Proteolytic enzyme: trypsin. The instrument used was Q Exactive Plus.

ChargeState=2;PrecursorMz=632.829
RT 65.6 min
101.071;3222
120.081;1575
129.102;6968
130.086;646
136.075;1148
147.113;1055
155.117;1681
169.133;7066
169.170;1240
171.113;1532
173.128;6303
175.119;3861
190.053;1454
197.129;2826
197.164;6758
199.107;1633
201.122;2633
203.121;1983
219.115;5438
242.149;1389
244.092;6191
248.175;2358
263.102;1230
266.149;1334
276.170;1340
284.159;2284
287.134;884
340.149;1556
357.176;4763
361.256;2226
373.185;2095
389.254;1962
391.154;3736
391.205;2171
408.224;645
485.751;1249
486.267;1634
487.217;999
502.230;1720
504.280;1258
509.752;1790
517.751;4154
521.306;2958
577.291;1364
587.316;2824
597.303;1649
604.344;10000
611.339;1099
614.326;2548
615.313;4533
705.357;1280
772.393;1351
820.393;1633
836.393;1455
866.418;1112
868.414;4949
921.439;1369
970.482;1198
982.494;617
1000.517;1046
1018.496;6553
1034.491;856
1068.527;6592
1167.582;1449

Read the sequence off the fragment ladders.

A neutral mass of 1263.643 Da follows from the precursor at m/z 632.829 with charge 2+.

y series, read from the C-terminus, beginning at water plus a proton (19.018):
y1 175.119: +156.101 = R
y? 577.291: +402.172 = unidentified residues
y? 705.357: +128.066 = Q
y? 868.414: +163.057 = Y
y? 1068.527: +200.113 = maybe L/I + S, or T + V; order not shown
y? 1167.582: +99.055 = V
Remainder from the last y ion to MH+: 97.07 = P

Here is the b series, read from the N-terminus and starting from a proton (1.007):
b2 197.129: +196.122 = maybe P + V; order not shown
b3 284.159: +87.030 = S

Between the cleavages of b 284.159 and y 868.414, by the precursor mass: 113.08 = L/I

The steps fix PVSLYQ<402.172>R, where a mass stands for residues that they leave open. Any L could be I.

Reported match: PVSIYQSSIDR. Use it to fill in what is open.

Gap 402.172 -> SSID (402.175)
Total: 1263.646 Da calculated, 1263.643 Da from the precursor.

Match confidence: very high
Interpreted peaks: 101.07 [Q immonium], 136.08 [Y immonium], 169.13 [a2], 175.12 [y1], 197.13 [b2], 266.15 [b3-H2O], 284.16 [b3], 577.29 [y5], 705.36 [y6], 868.41 [y7], 1068.53 [y9], 1167.58 [y10]